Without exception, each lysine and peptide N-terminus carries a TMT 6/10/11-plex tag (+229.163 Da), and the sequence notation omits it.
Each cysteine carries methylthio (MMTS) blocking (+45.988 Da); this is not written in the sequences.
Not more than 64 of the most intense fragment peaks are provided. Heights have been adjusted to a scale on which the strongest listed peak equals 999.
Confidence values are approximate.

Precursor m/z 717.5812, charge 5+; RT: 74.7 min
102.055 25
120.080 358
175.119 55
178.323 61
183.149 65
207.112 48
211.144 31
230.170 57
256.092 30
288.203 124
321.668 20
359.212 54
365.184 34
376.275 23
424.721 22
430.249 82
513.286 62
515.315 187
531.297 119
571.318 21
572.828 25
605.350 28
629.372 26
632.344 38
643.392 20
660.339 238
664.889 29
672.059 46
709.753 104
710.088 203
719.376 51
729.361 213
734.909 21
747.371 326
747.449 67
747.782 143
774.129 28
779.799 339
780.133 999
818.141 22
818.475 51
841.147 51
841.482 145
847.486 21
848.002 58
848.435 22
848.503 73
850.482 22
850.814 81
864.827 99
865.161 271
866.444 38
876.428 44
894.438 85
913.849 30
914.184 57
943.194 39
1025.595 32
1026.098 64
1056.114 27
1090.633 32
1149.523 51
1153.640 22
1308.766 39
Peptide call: EATESFAS[Phospho]DPILYRPVAVALDTKGPEIR
Confidence in the match: favoured
Close rivals: EATESFASDPILY[Phospho]RPVAVALDTKGPEIR (outside chance)
Source protein: Pyruvate kinase PKM (Pkm, P52480)
Residues: 93-120
Taxon: Mus musculus
Observed mass: 3582.870 Da
Annotation for the first candidate: 175.119 (y1); 288.203 (y2); 571.318 (y5); 515.315 (y7²⁺); 572.828 (y8²⁺); 629.372 (y9²⁺); 664.889 (y10²⁺); 848.002 (y14²⁺); 672.059 (y16³⁺); 709.753 (y17³⁺); 747.449 (y18³⁺); 779.799 (y19³⁺); 818.141 (y20³⁺); 359.212 (b1); 430.249 (b2); 531.297 (b3); 660.339 (b4); 747.371 (b5); 894.438 (b6); 513.286 (b3-H2O); 729.361 (b5-H2O); 876.428 (b6-H2O); 1149.523 (b9-H3PO4); 632.344 (a4); 719.376 (a5); 866.444 (a6); 183.149 (internal PI-CO); 211.144 (internal PI); 643.392 (internal PILYR); 102.055 (immonium E); 120.080 (immonium F); 230.170 (cleaved tag); 710.088 (y17³⁺ iso1); 747.782 (y18³⁺ iso1); 818.475 (y20³⁺ iso1); 848.503 (y14²⁺ iso1)

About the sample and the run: The material is from Mus musculus. Recorded for this sample: strain: C57BL/6J; material: quadriceps muscle; extract: TiO2 phosphopeptide enrichment (acetyl-lysine flow-through); sex: female; mixed groups: young, aged, aged + Corylin, pooled reference. The digestion used trypsin. The measurements were made on Orbitrap Fusion Lumos.